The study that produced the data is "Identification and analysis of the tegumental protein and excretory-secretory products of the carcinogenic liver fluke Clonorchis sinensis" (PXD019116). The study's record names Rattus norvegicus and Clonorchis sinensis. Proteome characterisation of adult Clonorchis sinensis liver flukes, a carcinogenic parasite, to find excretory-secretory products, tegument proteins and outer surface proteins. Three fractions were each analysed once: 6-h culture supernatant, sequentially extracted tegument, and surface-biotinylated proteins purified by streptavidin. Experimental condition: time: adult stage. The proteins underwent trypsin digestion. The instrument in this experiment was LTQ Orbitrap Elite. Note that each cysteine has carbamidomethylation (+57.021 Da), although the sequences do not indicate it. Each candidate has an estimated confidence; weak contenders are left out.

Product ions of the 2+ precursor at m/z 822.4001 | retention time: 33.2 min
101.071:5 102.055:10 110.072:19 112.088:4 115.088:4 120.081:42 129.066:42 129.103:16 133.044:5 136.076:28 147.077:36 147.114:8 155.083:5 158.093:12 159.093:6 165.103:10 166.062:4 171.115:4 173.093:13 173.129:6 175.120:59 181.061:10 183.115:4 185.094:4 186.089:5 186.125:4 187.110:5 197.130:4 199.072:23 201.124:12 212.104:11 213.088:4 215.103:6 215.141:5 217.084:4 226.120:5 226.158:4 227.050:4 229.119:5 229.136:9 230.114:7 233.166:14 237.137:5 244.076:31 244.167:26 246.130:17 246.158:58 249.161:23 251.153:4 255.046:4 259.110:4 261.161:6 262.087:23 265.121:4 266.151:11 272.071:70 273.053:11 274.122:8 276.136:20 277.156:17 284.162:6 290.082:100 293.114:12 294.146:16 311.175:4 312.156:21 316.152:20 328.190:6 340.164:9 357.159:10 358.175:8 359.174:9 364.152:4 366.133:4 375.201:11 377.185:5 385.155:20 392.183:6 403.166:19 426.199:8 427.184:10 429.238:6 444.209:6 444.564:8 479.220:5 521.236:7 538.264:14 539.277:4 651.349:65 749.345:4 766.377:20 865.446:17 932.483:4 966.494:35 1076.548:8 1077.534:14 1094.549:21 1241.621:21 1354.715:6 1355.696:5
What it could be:
1) ECLFQTVDLYEAR (prob. 99%)
Intensity explained: 67%
Bond coverage: 11 of 12
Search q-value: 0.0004
Species: Clonorchis sinensis
Precursor neutral mass: 1642.786 Da
Order taken from the database: E1-C2
Interpreted peaks: 175.120 is y1, 246.158 is y2, 375.201 is y3, 538.264 is y4, 651.349 is y5, 766.377 is y6, 865.446 is y7, 966.494 is y8, 1094.549 is y9, 1241.621 is y10, 1354.715 is y11, 290.082 is b2, 403.166 is b3, 158.093 is y1-17, 358.175 is y3-17, 521.236 is y4-17, 749.345 is y6-17, 1076.548 is y9-18, 1077.534 is y9-17, 272.071 is b2-18, 385.155 is b3-18, 102.055 is a1, 262.087 is a2, 173.129 is internal-TV-28, 183.115 is internal-TV-18, 187.110 is internal-VD-28, 201.124 is internal-TV, 212.104 is internal-QT-18, 215.103 is internal-VD, 229.119 is internal-DL, 230.114 is internal-QT, 233.166 is internal-LF-28, 246.130 is internal-CL-28, 249.161 is internal-LY-28, 261.161 is internal-LF, 265.121 is internal-YE-28, 274.122 is internal-CL, 276.136 is internal-FQ, 277.156 is internal-LY, 293.114 is internal-YE, 316.152 is internal-TVD, 328.190 is internal-VDL, 359.174 is internal-FQT-18, 364.152 is internal-YEA, 377.185 is internal-FQT, 392.183 is internal-DLY, 429.238 is internal-TVDL, 444.209 is internal-QTVD, 101.071 is Imm-Q, 112.088 is Imm-R-17, 120.081 is Imm-F, 133.044 is Imm-C(cam), 136.076 is Imm-Y